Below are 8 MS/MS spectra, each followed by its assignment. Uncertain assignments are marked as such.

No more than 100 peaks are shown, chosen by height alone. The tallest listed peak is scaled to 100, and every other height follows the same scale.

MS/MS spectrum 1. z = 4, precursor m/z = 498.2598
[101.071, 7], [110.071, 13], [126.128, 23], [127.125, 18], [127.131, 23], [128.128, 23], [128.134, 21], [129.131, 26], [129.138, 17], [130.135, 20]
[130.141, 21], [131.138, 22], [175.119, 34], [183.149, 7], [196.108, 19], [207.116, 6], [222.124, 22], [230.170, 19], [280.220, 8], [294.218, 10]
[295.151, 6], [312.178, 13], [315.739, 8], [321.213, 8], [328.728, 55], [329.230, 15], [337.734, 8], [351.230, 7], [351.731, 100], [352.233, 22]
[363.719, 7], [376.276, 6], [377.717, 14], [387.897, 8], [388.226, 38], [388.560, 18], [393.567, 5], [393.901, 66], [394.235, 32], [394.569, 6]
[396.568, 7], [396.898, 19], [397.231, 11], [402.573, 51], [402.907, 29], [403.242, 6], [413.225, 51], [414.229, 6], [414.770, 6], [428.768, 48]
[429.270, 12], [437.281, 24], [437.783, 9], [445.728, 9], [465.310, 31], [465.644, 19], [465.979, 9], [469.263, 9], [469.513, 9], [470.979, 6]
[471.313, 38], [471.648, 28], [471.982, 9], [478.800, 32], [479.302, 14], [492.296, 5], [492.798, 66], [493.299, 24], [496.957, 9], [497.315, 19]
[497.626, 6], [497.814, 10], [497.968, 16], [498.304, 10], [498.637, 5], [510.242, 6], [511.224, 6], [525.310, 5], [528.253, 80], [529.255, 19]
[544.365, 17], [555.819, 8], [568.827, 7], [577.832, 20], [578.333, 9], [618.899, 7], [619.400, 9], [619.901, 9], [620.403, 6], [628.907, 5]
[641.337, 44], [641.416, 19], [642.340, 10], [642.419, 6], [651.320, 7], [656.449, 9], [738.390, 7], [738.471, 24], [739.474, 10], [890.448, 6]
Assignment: [TMT6plex]-K[TMT6plex]DPGQTS[Phospho]PLDTHR
Posterior probability: 0.80
Competing matches: [TMT6plex]-K[TMT6plex]DPGQT[Phospho]SPLDTHR (0.20)
The peaks do not settle the modification site.
Protein: Pleckstrin homology domain containing A6 (Plekha6, A0A8I6AI30)
Location: 856-868
Organism: Rattus norvegicus
Fragment ions for the first candidate: immonium Q 101.071; immonium H 110.071; tag reporter 126.128; tag reporter 127.125; tag reporter 127.131; tag reporter 128.128; tag reporter 128.134; tag reporter 129.131; tag reporter 129.138; tag reporter 130.135; tag reporter 130.141; tag reporter 131.138; y1 175.119; y3^2 207.116; cleaved tag 230.170; b1^2 294.218; y2-NH3 295.151; y2 312.178; b2^2 351.731; b2^2 iso1 352.233; y3 413.225; y3 iso1 414.229; b4^2 428.768; b4^2 iso1 429.270; b5^2 492.798; b5^2 iso1 493.299; y4-H2O 510.242; y4-NH3 511.224; y4 528.253; y4 iso1 529.255; b7-H3PO4^2 577.832; b7-H3PO4^2 iso1 578.333; y5 641.337; y5 iso1 642.340; y6 738.390

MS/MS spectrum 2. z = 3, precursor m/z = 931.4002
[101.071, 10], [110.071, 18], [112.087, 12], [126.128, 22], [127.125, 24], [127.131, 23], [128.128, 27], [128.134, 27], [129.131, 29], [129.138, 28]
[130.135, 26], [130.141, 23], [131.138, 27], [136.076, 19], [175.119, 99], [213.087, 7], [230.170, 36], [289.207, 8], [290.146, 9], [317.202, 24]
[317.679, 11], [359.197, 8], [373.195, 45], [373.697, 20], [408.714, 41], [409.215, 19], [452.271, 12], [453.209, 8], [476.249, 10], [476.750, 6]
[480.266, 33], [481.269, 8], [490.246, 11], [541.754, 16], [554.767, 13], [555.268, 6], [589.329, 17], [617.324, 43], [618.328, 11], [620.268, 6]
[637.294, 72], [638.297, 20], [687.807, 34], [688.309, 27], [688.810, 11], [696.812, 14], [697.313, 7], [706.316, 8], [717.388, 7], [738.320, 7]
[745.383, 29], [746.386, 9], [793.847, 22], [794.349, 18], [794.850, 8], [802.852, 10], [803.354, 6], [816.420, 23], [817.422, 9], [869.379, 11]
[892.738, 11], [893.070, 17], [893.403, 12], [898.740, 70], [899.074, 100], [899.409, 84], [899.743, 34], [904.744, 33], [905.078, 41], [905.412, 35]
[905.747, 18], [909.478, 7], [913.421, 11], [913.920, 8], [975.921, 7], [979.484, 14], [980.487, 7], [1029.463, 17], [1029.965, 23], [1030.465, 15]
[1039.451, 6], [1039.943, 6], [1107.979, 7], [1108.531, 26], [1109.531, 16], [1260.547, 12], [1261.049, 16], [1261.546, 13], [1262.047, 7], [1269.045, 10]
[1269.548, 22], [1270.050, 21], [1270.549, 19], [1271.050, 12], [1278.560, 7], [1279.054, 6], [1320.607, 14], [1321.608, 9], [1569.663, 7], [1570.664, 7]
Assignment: [TMT6plex]-SYHQAYEPDYEGRYS[Phospho]PSYDR
Posterior probability: 0.99
Competing matches: none close
Modified residues: a TMT 6/10/11-plex tag on the N-terminus and phosphorylation on S15
Matched intensity: 81%
Backbone bonds with an ion: 13 of 19
Fragment ions: immonium Q 101.071; immonium H 110.071; immonium R-NH3 112.087; tag reporter 126.128; tag reporter 127.125; tag reporter 127.131; tag reporter 128.128; tag reporter 128.134; tag reporter 129.131; tag reporter 129.138; tag reporter 130.135; tag reporter 130.141; tag reporter 131.138; immonium Y 136.076; y1 175.119; int. PD 213.087; cleaved tag 230.170; a1 289.207; y2 290.146; b1 317.202; b4^2 373.195; b4^2 iso1 373.697; b5^2 408.714; b5^2 iso1 409.215; a2 452.271; y3 453.209; b2 480.266; b2 iso1 481.269; b6^2 490.246; y9-H3PO4^2 541.754; b7^2 554.767; b7^2 iso1 555.268; a3 589.329; b3 617.324; b3 iso1 618.328; y5-NH3 620.268; y5 637.294; y5 iso1 638.297; y11-H3PO4^2 687.807; y11-H3PO4^2 iso1 688.309; y11-H3PO4^2 iso2 688.810; y6-H3PO4 706.316; a4 717.388; b4 745.383; b4 iso1 746.386; y13-H3PO4^2 793.847; y13-H3PO4^2 iso1 794.349; y13-H3PO4^2 iso2 794.850; b5 816.420; b5 iso1 817.422; y7-H3PO4 869.379; p-H3PO4^3 898.740; p-H3PO4^3 iso1 899.074; p-H3PO4^3 iso2 899.409; p-H3PO4^3 iso3 899.743; b13^2 913.421; b13^2 iso1 913.920; b6 979.484; b6 iso1 980.487; b15-H3PO4^2 1029.463; b15-H3PO4^2 iso1 1029.965; b15-H3PO4^2 iso2 1030.465; y17-H3PO4^2 1039.451; y18-H3PO4^2 1107.979; b7 1108.531; b7 iso1 1109.531; b19-H3PO4^2 1260.547; b19-H3PO4^2 iso1 1261.049; b19-H3PO4^2 iso2 1261.546; b19-H3PO4^2 iso3 1262.047; b9 1320.607; b9 iso1 1321.608

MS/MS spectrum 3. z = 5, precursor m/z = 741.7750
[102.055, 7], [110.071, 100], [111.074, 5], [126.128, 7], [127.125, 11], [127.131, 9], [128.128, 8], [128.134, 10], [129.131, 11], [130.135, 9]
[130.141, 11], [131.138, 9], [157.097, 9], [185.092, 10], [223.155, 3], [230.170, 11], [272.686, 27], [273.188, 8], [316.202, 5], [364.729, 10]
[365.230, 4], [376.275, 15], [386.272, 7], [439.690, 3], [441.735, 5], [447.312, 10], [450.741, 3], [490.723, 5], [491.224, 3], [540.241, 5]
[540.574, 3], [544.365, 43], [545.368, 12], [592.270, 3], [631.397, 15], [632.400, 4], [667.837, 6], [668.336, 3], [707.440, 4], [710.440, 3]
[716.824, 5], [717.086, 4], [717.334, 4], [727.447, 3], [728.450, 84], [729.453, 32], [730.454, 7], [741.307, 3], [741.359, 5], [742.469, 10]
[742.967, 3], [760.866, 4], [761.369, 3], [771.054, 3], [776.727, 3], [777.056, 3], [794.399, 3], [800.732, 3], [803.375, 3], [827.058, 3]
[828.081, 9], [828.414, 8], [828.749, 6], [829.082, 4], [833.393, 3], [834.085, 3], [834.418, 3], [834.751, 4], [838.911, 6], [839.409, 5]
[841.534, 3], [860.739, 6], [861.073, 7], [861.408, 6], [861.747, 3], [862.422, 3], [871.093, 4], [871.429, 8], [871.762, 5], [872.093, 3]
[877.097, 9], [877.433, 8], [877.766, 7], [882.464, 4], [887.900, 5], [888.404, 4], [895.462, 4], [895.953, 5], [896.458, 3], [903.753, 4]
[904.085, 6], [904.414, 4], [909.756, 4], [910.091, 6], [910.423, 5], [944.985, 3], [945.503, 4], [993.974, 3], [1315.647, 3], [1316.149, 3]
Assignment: [TMT6plex]-RPS[Phospho]TNDHSLDEGVGLVHSNTATEHIPSPAK[TMT6plex]
Posterior probability: 0.70
Competing matches: [TMT6plex]-RPST[Phospho]NDHSLDEGVGLVHSNTATEHIPSPAK[TMT6plex] (0.30)
The peaks do not settle the modification site.
Protein: Hydroxymethylglutaryl-CoA synthase, cytoplasmic (Hmgcs1, P17425)
Location: 469-498
Organism: Rattus norvegicus
Fragment ions for the first candidate: immonium E 102.055; immonium H 110.071; immonium H iso1 111.074; tag reporter 126.128; tag reporter 127.125; tag reporter 127.131; tag reporter 128.128; tag reporter 128.134; tag reporter 129.131; tag reporter 130.135; tag reporter 130.141; tag reporter 131.138; int. GV 157.097; int. PS 185.092; cleaved tag 230.170; y3^2 272.686; y3^2 iso1 273.188; y4^2 316.202; y5^2 364.729; y5^2 iso1 365.230; y1 376.275; b1 386.272; b6-H3PO4^2 441.735; y2 447.312; b6^2 490.723; b6^2 iso1 491.224; b12^3 540.241; b12^3 iso1 540.574; y3 544.365; y3 iso1 545.368; b14^3 592.270; y4 631.397; y4 iso1 632.400; b10-H3PO4^2 667.837; b10-H3PO4^2 iso1 668.336; y5-H2O 710.440; b10^2 716.824; y5 728.450; y5 iso1 729.453; y5 iso2 730.454; b12-H3PO4^2 760.866; b12-H3PO4^2 iso1 761.369; b14-H3PO4^2 838.911; b14-H3PO4^2 iso1 839.409; y6 841.534; b6-H3PO4 882.464; b14^2 887.900; b14^2 iso1 888.404; b15-H3PO4^2 895.462; b23^3 909.756; b23^3 iso1 910.091; b23^3 iso2 910.423; b16-H3PO4^2 944.985; b16^2 993.974

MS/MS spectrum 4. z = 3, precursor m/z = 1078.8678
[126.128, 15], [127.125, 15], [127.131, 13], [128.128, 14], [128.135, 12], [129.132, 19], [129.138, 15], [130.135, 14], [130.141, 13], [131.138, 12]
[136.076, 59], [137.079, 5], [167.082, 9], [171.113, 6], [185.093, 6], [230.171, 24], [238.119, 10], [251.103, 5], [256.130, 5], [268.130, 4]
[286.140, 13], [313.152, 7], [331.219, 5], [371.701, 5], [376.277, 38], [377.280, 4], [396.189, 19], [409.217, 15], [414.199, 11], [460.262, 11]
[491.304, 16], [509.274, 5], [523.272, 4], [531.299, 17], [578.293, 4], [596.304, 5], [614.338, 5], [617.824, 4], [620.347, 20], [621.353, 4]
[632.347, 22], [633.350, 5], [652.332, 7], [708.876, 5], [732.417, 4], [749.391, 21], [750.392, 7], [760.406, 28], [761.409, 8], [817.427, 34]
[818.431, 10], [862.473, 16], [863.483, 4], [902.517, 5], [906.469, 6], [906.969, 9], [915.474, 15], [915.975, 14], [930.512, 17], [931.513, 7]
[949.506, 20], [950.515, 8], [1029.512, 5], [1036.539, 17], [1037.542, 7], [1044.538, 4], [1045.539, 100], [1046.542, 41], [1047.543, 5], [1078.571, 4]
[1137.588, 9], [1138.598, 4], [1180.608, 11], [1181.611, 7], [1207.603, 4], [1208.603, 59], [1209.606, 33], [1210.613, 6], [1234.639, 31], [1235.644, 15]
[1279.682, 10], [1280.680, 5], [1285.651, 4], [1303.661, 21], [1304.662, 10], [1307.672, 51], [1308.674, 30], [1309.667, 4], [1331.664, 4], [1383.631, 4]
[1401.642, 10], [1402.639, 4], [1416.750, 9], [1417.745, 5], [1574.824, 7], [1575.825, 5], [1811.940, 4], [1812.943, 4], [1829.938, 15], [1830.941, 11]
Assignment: [TMT6plex]-TEATQGLDYVPSAGTIS[Phospho]PTSSLEEDK[TMT6plex]
Posterior probability: 0.99
Competing matches: none close
Modified residues: a TMT 6/10/11-plex tag on the N-terminus, phosphorylation on S17 and a TMT 6/10/11-plex tag on K26
Matched intensity: 91%
Backbone bonds with an ion: 20 of 25
Fragment ions: tag reporter 126.128; tag reporter 127.125; tag reporter 127.131; tag reporter 128.128; tag reporter 128.135; tag reporter 129.132; tag reporter 129.138; tag reporter 130.135; tag reporter 130.141; tag reporter 131.138; immonium Y 136.076; immonium Y iso1 137.079; int. PS-H2O 167.082; int. GL 171.113; int. PS 185.093; cleaved tag 230.171; int. PSA-H2O 238.119; int. PSA 256.130; int. GLD 286.140; int. PSAG 313.152; b1 331.219; y1 376.277; y1 iso1 377.280; int. QGLD 414.199; b2 460.262; y2 491.304; b3 531.299; b4-H2O 614.338; y9^2 617.824; y3 620.347; y3 iso1 621.353; b4 632.347; b4 iso1 633.350; y10-H3PO4^2 652.332; y11-H3PO4^2 708.876; y4 749.391; y4 iso1 750.392; b5 760.406; b5 iso1 761.409; b6 817.427; b6 iso1 818.431; y5 862.473; y5 iso1 863.483; a7 902.517; y16-H3PO4^2 915.474; y16-H3PO4^2 iso1 915.975; b7 930.512; b7 iso1 931.513; y6 949.506; y6 iso1 950.515; y7 1036.539; y7 iso1 1037.542; b8 1045.539; b8 iso1 1046.542; b8 iso2 1047.543; y8 1137.588; y8 iso1 1138.598; a9 1180.608; a9 iso1 1181.611; b9 1208.603; b9 iso1 1209.606; b9 iso2 1210.613; y9 1234.639; y9 iso1 1235.644; a10 1279.682; a10 iso1 1280.680; y10-H3PO4 1303.661; y10-H3PO4 iso1 1304.662; b10 1307.672; b10 iso1 1308.674; b10 iso2 1309.667; y10-H2O 1383.631; y10 1401.642; y10 iso1 1402.639; y11-H3PO4 1416.750; y11-H3PO4 iso1 1417.745; y13-H3PO4 1574.824; y13-H3PO4 iso1 1575.825; y16-H3PO4 1829.938; y16-H3PO4 iso1 1830.941

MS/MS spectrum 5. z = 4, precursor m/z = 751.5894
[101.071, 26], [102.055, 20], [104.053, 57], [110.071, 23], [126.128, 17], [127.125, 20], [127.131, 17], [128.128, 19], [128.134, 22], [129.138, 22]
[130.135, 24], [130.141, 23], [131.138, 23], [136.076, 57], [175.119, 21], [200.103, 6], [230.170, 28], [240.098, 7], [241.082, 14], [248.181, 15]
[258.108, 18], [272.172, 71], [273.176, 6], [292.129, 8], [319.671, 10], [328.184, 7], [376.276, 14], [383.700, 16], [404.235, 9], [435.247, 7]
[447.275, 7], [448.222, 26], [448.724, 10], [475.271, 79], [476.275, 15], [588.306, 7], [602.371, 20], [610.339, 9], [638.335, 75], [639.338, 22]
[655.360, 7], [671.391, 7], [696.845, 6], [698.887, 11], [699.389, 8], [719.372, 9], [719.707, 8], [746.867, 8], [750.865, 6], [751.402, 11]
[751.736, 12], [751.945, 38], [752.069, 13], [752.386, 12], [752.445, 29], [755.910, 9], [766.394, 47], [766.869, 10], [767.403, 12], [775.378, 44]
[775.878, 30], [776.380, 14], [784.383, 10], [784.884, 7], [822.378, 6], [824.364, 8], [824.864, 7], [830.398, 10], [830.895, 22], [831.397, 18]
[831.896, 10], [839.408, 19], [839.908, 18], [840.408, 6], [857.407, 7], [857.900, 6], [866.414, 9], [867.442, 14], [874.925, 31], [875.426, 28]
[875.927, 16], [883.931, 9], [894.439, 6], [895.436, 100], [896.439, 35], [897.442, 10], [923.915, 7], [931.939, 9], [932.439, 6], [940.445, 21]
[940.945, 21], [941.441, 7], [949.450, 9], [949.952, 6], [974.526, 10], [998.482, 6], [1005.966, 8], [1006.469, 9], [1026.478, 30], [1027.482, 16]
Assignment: [TMT6plex]-SSAYQEMMAQGTSEEQNHLGRS[Phospho]PR
Posterior probability: 0.99
Competing matches: none close
Modified residues: a TMT 6/10/11-plex tag on the N-terminus and phosphorylation on S22
Matched intensity: 73%
Backbone bonds with an ion: 10 of 23
Protein: DSN1 component of MIS12 kinetochore complex (Dsn1, A0A8I6AFX7)
Location: 37-60
Organism: Rattus norvegicus
Fragment ions: immonium Q 101.071; immonium E 102.055; immonium M 104.053; immonium H 110.071; tag reporter 126.128; tag reporter 127.125; tag reporter 127.131; tag reporter 128.128; tag reporter 128.134; tag reporter 129.138; tag reporter 130.135; tag reporter 130.141; tag reporter 131.138; immonium Y 136.076; y1 175.119; int. AQ 200.103; cleaved tag 230.170; int. QE-H2O 240.098; int. QE 258.108; y2 272.172; y2 iso1 273.176; int. YQ 292.129; b2 404.235; a3 447.275; b3 475.271; b3 iso1 476.275; y10-H3PO4^2 588.306; a4 610.339; b4 638.335; b4 iso1 639.338; y13-H3PO4^2 746.867; b5 766.394; b5 iso1 767.403; y14-H3PO4^2 775.378; y14-H3PO4^2 iso1 775.878; y14-H3PO4^2 iso2 776.380; y14^2 824.364; y14^2 iso1 824.864; y15-H3PO4^2 839.408; y15-H3PO4^2 iso1 839.908; y15-H3PO4^2 iso2 840.408; a6 867.442; y16-H3PO4^2 874.925; y16-H3PO4^2 iso1 875.426; y16-H3PO4^2 iso2 875.927; b6 895.436; b6 iso1 896.439; b6 iso2 897.442; y16^2 923.915; y17-H3PO4^2 940.445; y17-H3PO4^2 iso1 940.945; y17-H3PO4^2 iso2 941.441; a7 998.482; y18-H3PO4^2 1005.966; y18-H3PO4^2 iso1 1006.469; b7 1026.478; b7 iso1 1027.482

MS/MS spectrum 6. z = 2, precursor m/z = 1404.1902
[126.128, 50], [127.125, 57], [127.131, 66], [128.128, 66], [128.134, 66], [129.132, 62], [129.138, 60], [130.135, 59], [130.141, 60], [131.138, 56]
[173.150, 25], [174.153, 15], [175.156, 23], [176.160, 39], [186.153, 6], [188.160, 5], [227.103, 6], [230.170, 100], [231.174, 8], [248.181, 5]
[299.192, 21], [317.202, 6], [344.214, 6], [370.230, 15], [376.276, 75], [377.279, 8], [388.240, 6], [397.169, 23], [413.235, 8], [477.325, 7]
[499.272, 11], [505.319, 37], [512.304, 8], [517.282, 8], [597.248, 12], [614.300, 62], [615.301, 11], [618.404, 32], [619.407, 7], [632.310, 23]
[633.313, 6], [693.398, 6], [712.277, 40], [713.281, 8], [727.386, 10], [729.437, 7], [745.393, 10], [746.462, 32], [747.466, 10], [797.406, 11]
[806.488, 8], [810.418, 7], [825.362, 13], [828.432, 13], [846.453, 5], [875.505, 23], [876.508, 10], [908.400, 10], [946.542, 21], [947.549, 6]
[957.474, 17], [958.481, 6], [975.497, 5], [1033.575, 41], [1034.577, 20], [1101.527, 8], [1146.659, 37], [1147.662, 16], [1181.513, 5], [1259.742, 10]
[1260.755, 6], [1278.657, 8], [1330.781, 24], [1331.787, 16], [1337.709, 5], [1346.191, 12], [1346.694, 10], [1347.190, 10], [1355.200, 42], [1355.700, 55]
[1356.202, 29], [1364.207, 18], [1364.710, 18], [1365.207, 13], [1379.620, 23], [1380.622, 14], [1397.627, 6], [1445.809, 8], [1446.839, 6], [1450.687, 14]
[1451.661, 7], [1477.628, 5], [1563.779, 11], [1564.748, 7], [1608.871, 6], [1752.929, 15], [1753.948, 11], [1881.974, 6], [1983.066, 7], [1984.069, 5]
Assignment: [TMT6plex]-S[Phospho]AEDLTEGSYDAILSAEQLEK[TMT6plex]
Posterior probability: 0.99
Competing matches: none close
Modified residues: a TMT 6/10/11-plex tag on the N-terminus, phosphorylation on S1 and a TMT 6/10/11-plex tag on K21
Matched intensity: 78%
Backbone bonds with an ion: 18 of 20
Protein: Armadillo repeat-containing protein 10 (Armc10, B1WBW4)
Location: 43-63
Organism: Rattus norvegicus
Fragment ions: tag reporter 126.128; tag reporter 127.125; tag reporter 127.131; tag reporter 128.128; tag reporter 128.134; tag reporter 129.132; tag reporter 129.138; tag reporter 130.135; tag reporter 130.141; tag reporter 131.138; cleaved tag 230.170; cleaved tag iso1 231.174; b2-H3PO4 370.230; y1 376.276; y1 iso1 377.279; b1 397.169; b3-H3PO4 499.272; y2 505.319; b3 597.248; b4-H3PO4 614.300; b4-H3PO4 iso1 615.301; y3 618.404; y3 iso1 619.407; b4 712.277; b4 iso1 713.281; b5-H3PO4 727.386; y4-NH3 729.437; y4 746.462; y4 iso1 747.466; b5 825.362; b6-H3PO4 828.432; y5 875.505; y5 iso1 876.508; b6-H2O 908.400; y6 946.542; y6 iso1 947.549; b7-H3PO4 957.474; b7-H3PO4 iso1 958.481; y7 1033.575; y7 iso1 1034.577; b9-H3PO4 1101.527; y8 1146.659; y8 iso1 1147.662; y9 1259.742; y9 iso1 1260.755; y10 1330.781; y10 iso1 1331.787; p-H3PO4^2 1355.200; p-H3PO4^2 iso1 1355.700; p-H3PO4^2 iso2 1356.202; b11-H3PO4 1379.620; b11-H3PO4 iso1 1380.622; y11 1445.809; y12 1608.871; y14 1752.929; y15 1881.974

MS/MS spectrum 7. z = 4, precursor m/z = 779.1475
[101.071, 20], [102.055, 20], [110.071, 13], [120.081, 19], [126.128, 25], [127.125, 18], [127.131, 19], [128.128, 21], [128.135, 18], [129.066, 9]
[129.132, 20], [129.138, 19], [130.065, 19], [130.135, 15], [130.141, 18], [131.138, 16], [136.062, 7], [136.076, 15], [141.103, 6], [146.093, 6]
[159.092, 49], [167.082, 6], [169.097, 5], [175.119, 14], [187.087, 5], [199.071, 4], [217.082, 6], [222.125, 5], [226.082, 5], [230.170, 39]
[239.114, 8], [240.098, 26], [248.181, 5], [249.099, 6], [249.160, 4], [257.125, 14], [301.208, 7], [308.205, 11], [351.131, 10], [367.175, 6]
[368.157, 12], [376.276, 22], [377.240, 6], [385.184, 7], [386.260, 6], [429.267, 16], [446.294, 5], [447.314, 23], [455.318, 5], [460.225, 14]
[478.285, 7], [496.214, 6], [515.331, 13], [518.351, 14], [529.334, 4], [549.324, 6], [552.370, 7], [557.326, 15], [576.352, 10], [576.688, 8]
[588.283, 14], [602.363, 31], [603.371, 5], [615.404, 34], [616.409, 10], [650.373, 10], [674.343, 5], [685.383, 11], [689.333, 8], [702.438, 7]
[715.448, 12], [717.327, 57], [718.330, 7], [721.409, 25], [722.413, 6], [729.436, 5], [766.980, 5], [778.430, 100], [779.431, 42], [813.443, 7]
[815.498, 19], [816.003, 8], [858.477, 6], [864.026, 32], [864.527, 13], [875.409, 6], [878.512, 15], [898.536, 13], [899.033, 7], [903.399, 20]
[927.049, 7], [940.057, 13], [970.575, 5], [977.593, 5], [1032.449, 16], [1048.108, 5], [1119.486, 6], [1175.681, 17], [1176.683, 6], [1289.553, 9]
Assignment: [TMT6plex]-DDQEWESTS[Phospho]PPK[TMT6plex]PTVYISGVIAR
Posterior probability: 0.95
Competing matches: none close
Modified residues: a TMT 6/10/11-plex tag on the N-terminus, phosphorylation on S9 and a TMT 6/10/11-plex tag on K12
Matched intensity: 52%
Backbone bonds with an ion: 15 of 22
Protein: Death-associated protein 1 (Dap, Q9QX67)
Location: 43-65
Organism: Rattus norvegicus
Fragment ions: immonium Q 101.071; immonium E 102.055; tag reporter 126.128; tag reporter 127.125; tag reporter 127.131; tag reporter 128.128; tag reporter 128.135; tag reporter 129.132; tag reporter 129.138; tag reporter 130.135; tag reporter 130.141; tag reporter 131.138; immonium Y 136.076; immonium W 159.092; y1 175.119; cleaved tag 230.170; b2 460.225; y5 515.331; int. PPK[TMT6plex] 552.370; y14^3 576.352; y14^3 iso1 576.688; b3 588.283; y6 602.363; y6 iso1 603.371; a4 689.333; y7 715.448; b4 717.327; b4 iso1 718.330; y12^2 766.980; y13^2 815.498; y13^2 iso1 816.003; y14^2 864.026; y14^2 iso1 864.527; a5 875.409; y8 878.512; y15-H3PO4^2 898.536; y15-H3PO4^2 iso1 899.033; b5 903.399; b6 1032.449; b7 1119.486; y11 1175.681; y11 iso1 1176.683; b9-H3PO4 1289.553

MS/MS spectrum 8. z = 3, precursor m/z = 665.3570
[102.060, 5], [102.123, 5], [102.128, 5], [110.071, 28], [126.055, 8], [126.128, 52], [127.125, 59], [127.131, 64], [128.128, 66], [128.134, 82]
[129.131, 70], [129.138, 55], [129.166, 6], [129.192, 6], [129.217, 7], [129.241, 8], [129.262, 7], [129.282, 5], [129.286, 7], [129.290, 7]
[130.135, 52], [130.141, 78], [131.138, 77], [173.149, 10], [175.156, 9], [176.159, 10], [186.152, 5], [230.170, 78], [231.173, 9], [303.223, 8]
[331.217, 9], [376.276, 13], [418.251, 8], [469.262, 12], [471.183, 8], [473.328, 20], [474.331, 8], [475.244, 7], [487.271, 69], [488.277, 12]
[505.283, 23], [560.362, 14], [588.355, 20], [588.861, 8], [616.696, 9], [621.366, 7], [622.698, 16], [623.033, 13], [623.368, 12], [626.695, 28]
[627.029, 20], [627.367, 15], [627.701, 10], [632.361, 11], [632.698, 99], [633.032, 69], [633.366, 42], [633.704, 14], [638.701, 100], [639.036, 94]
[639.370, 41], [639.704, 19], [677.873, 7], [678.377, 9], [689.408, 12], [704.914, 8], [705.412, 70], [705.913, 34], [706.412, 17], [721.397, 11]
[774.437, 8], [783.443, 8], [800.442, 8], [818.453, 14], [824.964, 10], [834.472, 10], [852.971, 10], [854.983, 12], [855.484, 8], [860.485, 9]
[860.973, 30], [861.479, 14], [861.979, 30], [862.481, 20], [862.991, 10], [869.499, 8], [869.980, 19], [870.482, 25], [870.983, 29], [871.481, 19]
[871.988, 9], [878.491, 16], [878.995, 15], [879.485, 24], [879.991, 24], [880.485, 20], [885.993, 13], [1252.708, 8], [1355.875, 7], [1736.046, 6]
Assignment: [TMT6plex]-TSS[Phospho]PHK[TMT6plex]EESPK[TMT6plex]
Posterior probability: 0.98
Competing matches: none close
Modified residues: a TMT 6/10/11-plex tag on the N-terminus, phosphorylation on S3, a TMT 6/10/11-plex tag on K6 and a TMT 6/10/11-plex tag on K11
Matched intensity: 57%
Backbone bonds with an ion: 9 of 10
Protein: Poly(A) polymerase (Papola, A0A8I6A6U9)
Location: 661-671
Organism: Rattus norvegicus
Fragment ions: immonium H 110.071; tag reporter 126.128; tag reporter 127.125; tag reporter 127.131; tag reporter 128.128; tag reporter 128.134; tag reporter 129.131; tag reporter 129.138; tag reporter 130.135; tag reporter 130.141; tag reporter 131.138; cleaved tag 230.170; cleaved tag iso1 231.173; a1 303.223; b1 331.217; y1 376.276; b2 418.251; y2 473.328; y2 iso1 474.331; b3-H3PO4 487.271; b3-H3PO4 iso1 488.277; y3 560.362; y6^2 588.355; y6^2 iso1 588.861; p-H3PO4^3 632.698; p-H3PO4^3 iso1 633.032; p-H3PO4^3 iso2 633.366; p-H3PO4^3 iso3 633.704; y4 689.408; y8^2 705.412; y8^2 iso1 705.913; y8^2 iso2 706.412; y10-H3PO4^2 783.443; y5-H2O 800.442; y5 818.453

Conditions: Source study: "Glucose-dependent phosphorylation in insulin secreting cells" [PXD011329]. Sample from Rattus norvegicus. The proteins underwent trypsin digestion. Spectra were acquired on LTQ Orbitrap Elite.